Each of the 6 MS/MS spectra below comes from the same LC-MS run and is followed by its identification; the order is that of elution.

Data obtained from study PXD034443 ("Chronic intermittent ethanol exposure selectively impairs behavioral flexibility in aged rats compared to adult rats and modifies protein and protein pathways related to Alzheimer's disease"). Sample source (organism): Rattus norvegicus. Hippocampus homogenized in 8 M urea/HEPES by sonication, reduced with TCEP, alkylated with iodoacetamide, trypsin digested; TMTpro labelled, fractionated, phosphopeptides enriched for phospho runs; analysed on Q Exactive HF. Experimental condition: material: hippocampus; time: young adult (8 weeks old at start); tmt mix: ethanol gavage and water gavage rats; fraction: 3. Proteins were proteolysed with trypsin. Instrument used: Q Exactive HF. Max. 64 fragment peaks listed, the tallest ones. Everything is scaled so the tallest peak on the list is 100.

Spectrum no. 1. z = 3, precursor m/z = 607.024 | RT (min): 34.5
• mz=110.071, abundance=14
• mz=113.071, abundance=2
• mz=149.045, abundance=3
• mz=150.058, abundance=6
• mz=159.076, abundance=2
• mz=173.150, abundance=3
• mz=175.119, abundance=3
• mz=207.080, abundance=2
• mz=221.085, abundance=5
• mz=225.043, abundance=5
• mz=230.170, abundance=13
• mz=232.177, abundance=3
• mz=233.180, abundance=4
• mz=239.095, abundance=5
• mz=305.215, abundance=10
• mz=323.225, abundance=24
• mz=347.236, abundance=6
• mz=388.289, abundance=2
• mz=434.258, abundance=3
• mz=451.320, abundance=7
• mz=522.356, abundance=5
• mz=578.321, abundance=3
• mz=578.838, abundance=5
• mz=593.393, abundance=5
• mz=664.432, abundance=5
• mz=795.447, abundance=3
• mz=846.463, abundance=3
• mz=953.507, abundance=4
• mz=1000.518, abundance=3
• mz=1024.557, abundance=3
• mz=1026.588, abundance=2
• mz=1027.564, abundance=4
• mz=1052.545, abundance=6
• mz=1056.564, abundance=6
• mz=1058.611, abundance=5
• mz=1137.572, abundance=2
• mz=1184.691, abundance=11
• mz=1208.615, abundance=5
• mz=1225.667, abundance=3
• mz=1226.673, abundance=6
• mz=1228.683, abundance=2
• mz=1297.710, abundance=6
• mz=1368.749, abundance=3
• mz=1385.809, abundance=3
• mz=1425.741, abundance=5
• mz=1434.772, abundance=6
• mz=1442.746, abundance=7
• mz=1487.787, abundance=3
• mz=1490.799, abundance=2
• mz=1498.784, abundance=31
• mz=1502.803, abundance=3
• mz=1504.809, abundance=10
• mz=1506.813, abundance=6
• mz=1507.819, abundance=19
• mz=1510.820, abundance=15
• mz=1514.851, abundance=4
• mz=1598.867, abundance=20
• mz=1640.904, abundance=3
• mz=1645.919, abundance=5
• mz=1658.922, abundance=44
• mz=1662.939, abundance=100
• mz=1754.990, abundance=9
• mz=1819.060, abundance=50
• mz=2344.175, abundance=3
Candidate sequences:
  (tmtpro)-EK(tmtpro)C(cam)EAAAK(tmtpro) (very likely, 90%)
Theoretical neutral mass: 1818.0491 Da
Cleavages seen: 7 of 7
Identified fragments:
451.320: y1 +K(tmtpro)
522.356: y2 +A
593.393: y3 +A
664.432: y4 +A
953.507: y6 +C(cam)E
1385.809: y7 +K(tmtpro)
434.258: b1 +(tmtpro)-E
1026.588: b3 +K(tmtpro)C(cam)
578.321: b4 2+ +E
1226.673: b5 +A
1297.710: b6 +A
1368.749: b7 +A
1819.060: parent
305.215: cleaved tag

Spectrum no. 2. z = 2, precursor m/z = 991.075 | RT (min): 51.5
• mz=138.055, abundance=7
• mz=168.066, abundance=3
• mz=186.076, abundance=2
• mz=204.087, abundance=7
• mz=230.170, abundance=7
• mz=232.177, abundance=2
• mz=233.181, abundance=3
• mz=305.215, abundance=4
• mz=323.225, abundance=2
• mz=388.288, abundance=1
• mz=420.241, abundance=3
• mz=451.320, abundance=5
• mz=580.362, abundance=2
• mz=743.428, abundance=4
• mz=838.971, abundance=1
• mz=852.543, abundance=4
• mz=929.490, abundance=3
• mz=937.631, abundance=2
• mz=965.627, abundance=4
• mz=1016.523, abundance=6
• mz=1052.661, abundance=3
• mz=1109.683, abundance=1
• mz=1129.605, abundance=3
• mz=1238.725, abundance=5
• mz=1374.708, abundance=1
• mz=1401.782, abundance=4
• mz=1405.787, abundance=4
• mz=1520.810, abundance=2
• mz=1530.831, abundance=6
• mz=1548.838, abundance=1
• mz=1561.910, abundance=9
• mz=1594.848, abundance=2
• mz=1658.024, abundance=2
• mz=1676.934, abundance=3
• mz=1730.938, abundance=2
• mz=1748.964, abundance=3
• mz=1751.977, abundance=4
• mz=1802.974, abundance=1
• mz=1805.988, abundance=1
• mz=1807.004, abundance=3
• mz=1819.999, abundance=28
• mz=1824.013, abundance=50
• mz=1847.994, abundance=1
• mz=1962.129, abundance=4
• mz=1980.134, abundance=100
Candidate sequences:
  (tmtpro)-DK(tmtpro)LSGEYEK(tmtpro) (near certain, 99%)
Theoretical neutral mass: 1980.1349 Da
Cleavages seen: 8 of 8
Protein's organism: Rattus norvegicus
Identified fragments:
451.320: y1 +K(tmtpro)
580.362: y2 +E
743.428: y3 +Y
929.490: y5 +GE
1016.523: y6 +S
1129.605: y7 +L
1561.910: y8 +K(tmtpro)
420.241: b1 +(tmtpro)-D
852.543: b2 +K(tmtpro)
965.627: b3 +L
1052.661: b4 +S
1109.683: b5 +G
1238.725: b6 +E
1401.782: b7 +Y
1530.831: b8 +E
937.631: a3
305.215: cleaved tag

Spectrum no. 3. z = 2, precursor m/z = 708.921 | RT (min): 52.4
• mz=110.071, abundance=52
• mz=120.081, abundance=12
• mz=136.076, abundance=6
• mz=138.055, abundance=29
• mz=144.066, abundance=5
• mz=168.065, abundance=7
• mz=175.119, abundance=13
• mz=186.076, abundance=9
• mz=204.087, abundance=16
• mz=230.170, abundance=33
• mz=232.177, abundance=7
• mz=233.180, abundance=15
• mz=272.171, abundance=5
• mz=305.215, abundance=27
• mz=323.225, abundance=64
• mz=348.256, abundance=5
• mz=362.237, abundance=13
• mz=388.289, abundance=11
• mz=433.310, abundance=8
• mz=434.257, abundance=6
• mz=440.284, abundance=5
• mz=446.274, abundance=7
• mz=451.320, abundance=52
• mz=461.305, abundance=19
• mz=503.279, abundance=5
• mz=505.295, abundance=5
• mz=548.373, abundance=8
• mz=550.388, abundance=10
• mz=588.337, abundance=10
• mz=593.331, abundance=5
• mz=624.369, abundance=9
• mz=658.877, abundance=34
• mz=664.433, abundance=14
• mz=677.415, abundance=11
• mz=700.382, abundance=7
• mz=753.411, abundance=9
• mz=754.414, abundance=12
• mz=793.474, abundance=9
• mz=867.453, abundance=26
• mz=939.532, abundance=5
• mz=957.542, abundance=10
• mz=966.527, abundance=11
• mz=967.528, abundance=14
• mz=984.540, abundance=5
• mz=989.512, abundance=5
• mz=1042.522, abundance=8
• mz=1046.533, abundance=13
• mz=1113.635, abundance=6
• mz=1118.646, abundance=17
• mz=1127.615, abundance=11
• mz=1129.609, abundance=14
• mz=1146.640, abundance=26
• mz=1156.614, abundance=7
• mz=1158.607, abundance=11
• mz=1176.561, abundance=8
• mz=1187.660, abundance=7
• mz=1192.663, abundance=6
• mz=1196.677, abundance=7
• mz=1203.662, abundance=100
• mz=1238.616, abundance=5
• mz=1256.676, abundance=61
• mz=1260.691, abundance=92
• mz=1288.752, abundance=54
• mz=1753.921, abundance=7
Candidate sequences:
  (tmtpro)-GVYENVK(tmtpro) (near certain, 99%)
Theoretical neutral mass: 1415.8270 Da
Cleavages seen: 6 of 6
Protein's organism: Rattus norvegicus
Identified fragments:
451.320: y1 +K(tmtpro)
550.388: y2 +V
664.433: y3 +N
793.474: y4 +E
362.237: b1 +(tmtpro)-G
461.305: b2 +V
624.369: b3 +Y
753.411: b4 +E
867.453: b5 +N
966.527: b6 +V
433.310: a2
136.076: imm(Y)
305.215: cleaved tag

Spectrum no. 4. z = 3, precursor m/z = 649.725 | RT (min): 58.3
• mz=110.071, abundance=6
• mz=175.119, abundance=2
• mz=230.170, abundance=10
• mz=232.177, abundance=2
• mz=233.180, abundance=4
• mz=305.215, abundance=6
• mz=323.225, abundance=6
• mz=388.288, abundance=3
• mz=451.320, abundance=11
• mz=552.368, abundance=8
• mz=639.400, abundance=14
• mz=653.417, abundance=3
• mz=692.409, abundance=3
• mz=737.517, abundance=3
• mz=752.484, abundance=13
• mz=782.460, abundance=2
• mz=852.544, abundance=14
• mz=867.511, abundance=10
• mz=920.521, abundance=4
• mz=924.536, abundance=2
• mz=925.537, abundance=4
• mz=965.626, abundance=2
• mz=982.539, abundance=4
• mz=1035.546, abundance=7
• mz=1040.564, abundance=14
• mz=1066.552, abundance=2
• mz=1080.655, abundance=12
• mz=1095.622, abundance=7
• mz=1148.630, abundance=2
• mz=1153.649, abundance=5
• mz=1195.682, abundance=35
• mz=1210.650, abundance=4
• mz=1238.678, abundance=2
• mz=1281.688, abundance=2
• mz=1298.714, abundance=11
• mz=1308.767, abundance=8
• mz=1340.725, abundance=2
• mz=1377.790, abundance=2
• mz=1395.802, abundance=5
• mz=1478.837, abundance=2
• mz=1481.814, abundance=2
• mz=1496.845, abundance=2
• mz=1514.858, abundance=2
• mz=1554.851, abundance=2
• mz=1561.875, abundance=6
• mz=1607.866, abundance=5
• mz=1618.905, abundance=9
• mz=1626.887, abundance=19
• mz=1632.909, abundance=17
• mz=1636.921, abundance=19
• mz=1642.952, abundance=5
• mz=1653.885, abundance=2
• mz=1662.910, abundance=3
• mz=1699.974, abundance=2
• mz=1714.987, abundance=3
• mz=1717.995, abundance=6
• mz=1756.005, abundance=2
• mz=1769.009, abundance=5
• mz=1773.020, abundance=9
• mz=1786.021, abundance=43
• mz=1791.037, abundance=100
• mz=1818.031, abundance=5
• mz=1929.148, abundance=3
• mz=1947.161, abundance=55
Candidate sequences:
  (tmtpro)-K(tmtpro)DLDDISTK(tmtpro) (near certain, 99%)
Theoretical neutral mass: 1946.1506 Da
Cleavages seen: 8 of 8
Protein's organism: Rattus norvegicus
Identified fragments:
451.320: y1 +K(tmtpro)
552.368: y2 +T
639.400: y3 +S
752.484: y4 +I
867.511: y5 +D
982.539: y6 +D
1095.622: y7 +L
1210.650: y8 +D
737.517: b1 +(tmtpro)-K(tmtpro)
852.544: b2 +D
965.626: b3 +L
1080.655: b4 +D
1195.682: b5 +D
1308.767: b6 +I
1395.802: b7 +S
1496.845: b8 +T
1377.790: b7-H2O
1478.837: b8-H2O
1947.161: parent
305.215: cleaved tag

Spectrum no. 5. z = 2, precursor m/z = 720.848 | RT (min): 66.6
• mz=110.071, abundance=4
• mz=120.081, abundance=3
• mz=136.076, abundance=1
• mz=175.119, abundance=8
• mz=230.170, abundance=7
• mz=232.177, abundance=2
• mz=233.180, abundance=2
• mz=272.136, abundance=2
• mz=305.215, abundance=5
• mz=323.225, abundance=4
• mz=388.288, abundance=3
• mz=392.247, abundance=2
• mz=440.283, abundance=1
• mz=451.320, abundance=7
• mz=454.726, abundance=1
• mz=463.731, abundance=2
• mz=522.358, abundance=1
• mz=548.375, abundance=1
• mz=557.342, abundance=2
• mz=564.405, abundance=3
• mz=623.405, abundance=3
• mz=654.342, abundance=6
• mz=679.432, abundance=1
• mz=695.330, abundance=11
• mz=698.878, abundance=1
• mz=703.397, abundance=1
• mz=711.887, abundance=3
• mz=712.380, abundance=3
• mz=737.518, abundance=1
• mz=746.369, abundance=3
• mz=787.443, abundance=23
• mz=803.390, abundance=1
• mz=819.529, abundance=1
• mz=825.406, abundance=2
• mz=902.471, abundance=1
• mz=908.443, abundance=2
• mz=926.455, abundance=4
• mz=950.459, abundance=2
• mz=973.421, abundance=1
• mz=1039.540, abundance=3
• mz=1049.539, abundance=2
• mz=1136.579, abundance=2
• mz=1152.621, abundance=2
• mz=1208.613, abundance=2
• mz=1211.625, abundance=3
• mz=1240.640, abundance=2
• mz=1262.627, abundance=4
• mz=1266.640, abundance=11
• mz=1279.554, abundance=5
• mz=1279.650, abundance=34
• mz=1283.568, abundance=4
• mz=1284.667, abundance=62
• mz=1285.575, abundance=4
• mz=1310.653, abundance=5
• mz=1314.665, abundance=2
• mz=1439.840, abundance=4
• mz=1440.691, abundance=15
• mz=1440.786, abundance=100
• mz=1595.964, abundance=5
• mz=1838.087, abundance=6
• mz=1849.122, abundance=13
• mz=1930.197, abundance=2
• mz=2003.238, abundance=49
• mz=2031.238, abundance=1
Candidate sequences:
  (tmtpro)-YYDGFMGQR (very likely, 90%)
Theoretical neutral mass: 1439.6828 Da
Cleavages seen: 5 of 8
Protein's organism: Rattus norvegicus
Identified fragments:
175.119: y1 +R
695.330: y6
973.421: y8 +YD
746.369: b3 +(tmtpro)-YYD
803.390: b4 +G
950.459: b5 +F
440.283: a1
1440.691: parent
120.081: imm(F)
136.076: imm(Y)
305.215: cleaved tag
Another precursor seems to contribute: (tmtpro)-SFDGNTLLNR [z=2] - b3 654.342, y7 787.443, b5 825.406, y8 902.471, b6 926.455, b7 1039.540, y9 1049.539, b8 1152.621

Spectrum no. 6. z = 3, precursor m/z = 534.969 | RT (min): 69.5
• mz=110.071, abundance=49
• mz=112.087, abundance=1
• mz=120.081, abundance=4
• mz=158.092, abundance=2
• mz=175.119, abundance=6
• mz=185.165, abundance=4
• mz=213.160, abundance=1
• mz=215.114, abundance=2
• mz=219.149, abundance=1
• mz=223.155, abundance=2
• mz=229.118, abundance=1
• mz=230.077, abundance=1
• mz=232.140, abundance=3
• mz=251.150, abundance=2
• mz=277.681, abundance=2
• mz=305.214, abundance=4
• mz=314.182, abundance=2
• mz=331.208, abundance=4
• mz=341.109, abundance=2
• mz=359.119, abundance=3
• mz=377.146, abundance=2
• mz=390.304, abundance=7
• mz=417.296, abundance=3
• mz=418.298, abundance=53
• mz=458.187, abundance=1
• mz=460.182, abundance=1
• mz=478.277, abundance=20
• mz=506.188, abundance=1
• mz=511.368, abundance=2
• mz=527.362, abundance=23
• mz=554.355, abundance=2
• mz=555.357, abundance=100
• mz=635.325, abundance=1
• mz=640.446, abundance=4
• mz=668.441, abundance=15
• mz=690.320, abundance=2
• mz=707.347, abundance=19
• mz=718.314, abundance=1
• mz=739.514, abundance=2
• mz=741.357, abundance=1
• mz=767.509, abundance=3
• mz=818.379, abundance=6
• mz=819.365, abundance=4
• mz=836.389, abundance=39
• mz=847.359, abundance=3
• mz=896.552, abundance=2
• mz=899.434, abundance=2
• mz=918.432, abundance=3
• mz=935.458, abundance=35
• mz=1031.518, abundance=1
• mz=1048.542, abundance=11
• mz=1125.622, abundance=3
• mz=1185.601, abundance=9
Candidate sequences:
  (tmtpro)-LHLVENDFVGR (near certain, 99%)
Theoretical neutral mass: 1601.8850 Da
Cleavages seen: 9 of 10
Protein's organism: Rattus norvegicus
Identified fragments:
175.119: y1 +R
232.140: y2 +G
331.208: y3 +V
478.277: y4 +F
707.347: y6 +ND
836.389: y7 +E
935.458: y8 +V
1048.542: y9 +L
1185.601: y10 +H
418.298: b1 +(tmtpro)-L
555.357: b2 +H
668.441: b3 +L
767.509: b4 +V
896.552: b5 +E
1125.622: b7 +ND
158.092: y1-NH3
215.114: y2-NH3
314.182: y3-NH3
690.320: y6-NH3
818.379: y7-H2O
819.365: y7-NH3
918.432: y8-NH3
1031.518: y9-NH3
390.304: a1
527.362: a2
640.446: a3
739.514: a4
185.165: internal LV-CO
213.160: internal LV
223.155: internal HL-CO
229.118: internal VE
230.077: internal ND
251.150: internal HL
341.109: internal END-H2O
359.119: internal END
377.146: internal NDF
458.187: internal VEND
506.188: internal ENDF
110.071: imm(H)
112.087: imm(R-NH3)
120.081: imm(F)
305.214: cleaved tag